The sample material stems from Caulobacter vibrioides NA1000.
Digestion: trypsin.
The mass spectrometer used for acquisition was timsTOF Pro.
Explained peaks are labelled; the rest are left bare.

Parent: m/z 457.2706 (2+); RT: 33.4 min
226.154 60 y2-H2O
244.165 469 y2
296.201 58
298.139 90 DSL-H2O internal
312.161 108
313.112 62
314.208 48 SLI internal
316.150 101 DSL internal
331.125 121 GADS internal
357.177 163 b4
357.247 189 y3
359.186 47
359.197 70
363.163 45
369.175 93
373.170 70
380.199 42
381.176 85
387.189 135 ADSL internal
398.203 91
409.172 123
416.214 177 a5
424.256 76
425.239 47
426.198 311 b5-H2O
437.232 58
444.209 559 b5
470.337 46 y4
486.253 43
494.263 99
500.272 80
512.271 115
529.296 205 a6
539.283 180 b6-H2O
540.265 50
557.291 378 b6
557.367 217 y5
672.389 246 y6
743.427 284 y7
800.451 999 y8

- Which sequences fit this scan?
  1. LGADSLIPK, 99%

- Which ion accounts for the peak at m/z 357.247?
  Peak m/z 357.247 -> y3: the last 3 residues (IPK), charge 1+.